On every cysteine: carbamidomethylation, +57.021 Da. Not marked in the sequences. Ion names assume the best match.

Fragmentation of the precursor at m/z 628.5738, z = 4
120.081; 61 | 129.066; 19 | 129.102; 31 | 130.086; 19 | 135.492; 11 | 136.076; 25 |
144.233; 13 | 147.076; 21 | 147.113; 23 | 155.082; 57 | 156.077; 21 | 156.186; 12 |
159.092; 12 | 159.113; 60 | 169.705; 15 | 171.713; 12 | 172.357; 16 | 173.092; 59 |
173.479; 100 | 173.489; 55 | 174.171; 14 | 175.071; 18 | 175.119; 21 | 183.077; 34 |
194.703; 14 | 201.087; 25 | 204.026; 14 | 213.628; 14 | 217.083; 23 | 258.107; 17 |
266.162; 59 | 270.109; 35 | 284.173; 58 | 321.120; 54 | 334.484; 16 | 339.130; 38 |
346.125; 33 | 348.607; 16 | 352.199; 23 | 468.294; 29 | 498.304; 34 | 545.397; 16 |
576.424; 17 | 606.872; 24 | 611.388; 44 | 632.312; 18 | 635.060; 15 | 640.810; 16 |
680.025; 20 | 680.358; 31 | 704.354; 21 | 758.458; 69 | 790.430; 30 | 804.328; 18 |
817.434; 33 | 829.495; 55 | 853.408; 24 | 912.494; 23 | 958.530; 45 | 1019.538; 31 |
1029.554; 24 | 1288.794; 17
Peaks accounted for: 147.113 [y1] | 284.173 [y2] | 498.304 [y4] | 611.388 [y5] | 758.458 [y6] | 829.495 [y7] | 958.530 [y8] | 790.430 [y13^2] | 1019.538 [y17^2] | 680.025 [y17^3] | 201.087 [b2] | 129.102 [y1-H2O] | 130.086 [y1-NH3] | 266.162 [y2-H2O] | 183.077 [b2-H2O] | 270.109 [b3-H2O] | 173.092 [a2] | 346.125 [int. SEE] | 352.199 [int. TLH] | 120.081 [F immonium] | 680.358 [y17^3+i]
Candidate peptides:
1. EASSVSEELHKEVQEAFLTLHK (0.90)
Chemical formula: C110H175N29O38
Theoretical neutral mass: 2510.2653 Da
Matched intensity: 45%
Backbone bonds with an ion: 10 of 21
Protein's organism: Homo sapiens

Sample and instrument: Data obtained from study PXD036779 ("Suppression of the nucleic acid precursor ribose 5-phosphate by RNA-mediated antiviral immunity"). Sample origin: Homo sapiens. Sample details: strain: HEK293 (PKR suppressed); material: cells; time: 48 h after transfection; extract: GFP-Trap pull-down, tryptic digest. Digestion enzyme: trypsin. Tandem mass spectra were obtained on Orbitrap Fusion.